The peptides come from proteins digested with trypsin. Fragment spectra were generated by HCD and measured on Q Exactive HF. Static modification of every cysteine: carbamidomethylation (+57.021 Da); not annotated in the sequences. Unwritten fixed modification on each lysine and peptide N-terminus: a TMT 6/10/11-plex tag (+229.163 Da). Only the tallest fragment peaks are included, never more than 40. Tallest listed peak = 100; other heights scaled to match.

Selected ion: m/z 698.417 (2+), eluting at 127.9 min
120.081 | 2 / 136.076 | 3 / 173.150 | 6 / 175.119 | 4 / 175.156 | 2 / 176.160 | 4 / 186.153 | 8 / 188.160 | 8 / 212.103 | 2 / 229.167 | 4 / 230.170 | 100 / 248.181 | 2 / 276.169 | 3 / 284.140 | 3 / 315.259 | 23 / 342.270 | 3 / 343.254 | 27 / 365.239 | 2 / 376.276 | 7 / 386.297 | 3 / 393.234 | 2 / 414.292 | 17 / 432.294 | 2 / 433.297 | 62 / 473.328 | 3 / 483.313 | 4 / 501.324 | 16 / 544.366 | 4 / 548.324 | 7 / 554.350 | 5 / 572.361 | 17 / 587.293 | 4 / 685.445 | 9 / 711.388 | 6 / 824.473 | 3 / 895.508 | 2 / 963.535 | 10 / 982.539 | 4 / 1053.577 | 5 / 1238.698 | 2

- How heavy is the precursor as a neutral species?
  In daltons, 1394.819, from (m/z − 1.00728) × 2.

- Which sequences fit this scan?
  IASALYDGK 0.99

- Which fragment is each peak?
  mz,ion
376.276,y1
433.297,y2
548.324,y3
711.388,y4
824.473,y5
895.508,y6
982.539,y7
1053.577,y8
343.254,b1
414.292,b2
501.324,b3
572.361,b4
685.445,b5
963.535,b7
483.313,b3-H2O
554.350,b4-H2O
315.259,a1
386.297,a2
473.328,a3
544.366,a4
136.076,Imm-Y
230.170,tag ion

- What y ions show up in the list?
  y1, y2, y3, y4, y5, y6, y7 and y8.

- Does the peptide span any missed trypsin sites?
  No missed cleavages.

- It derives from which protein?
  Aminotransferase class I/classII large domain-containing protein (EMIHUDRAFT_456646, R1EUC3), residues 115 to 123 (not unique: other genes encoding it, 1).

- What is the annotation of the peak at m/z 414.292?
  The ion b2 gives the peak at m/z 414.292; it corresponds to the first 2 residues (IA), charge 1+.